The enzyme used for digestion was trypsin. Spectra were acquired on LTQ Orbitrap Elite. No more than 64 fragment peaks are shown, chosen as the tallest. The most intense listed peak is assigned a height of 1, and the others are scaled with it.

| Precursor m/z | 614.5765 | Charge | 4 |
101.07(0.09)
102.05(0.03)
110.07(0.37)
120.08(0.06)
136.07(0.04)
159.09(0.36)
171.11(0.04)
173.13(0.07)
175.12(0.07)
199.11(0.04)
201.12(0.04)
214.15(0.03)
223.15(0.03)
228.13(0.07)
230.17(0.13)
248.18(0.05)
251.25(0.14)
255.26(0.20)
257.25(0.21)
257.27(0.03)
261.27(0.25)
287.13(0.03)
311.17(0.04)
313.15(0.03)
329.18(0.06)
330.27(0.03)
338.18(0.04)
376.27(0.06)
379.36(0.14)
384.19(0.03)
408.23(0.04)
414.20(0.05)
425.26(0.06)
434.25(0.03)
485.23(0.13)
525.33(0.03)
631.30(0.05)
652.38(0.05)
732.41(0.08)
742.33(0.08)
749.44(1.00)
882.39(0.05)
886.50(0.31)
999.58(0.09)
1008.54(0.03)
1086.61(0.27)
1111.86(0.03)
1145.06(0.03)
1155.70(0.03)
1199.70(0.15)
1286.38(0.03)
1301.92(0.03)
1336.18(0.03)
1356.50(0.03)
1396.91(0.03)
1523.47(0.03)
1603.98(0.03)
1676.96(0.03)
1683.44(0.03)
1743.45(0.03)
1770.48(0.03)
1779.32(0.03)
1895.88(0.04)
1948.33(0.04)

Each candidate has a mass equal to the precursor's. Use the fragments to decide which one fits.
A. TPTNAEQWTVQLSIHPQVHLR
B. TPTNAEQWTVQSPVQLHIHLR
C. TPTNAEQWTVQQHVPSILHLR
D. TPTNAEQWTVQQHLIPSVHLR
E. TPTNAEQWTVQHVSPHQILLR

Which one? A, TPTNAEQWTVQLSIHPQVHLR. Count of matched b and y ions: 12 for A, 7 for B, 7 for C, 7 for D and 6 for E.

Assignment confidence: confident, 99%
Assignments: 101.07 imm(Q), 102.05 imm(E), 110.07 imm(H), 159.09 imm(W), 171.11 a2, 173.13 int. TV-CO, 175.12 y1, 199.11 b2, 201.12 int. TV, 228.13 int. VQ, 287.13 int. TNA, 311.17 int. TVQ-H2O, 313.15 int. PTN, 329.18 int. TVQ, 338.18 int. SIH, 384.19 int. PTNA, 408.23 y3-NH3, 414.20 b4, 425.26 y3, 485.23 b5, 652.38 y5, 732.41 y6-NH3, 742.33 b7, 749.44 y6, 886.50 y7, 999.58 y8, 1086.61 y9, 1199.70 y10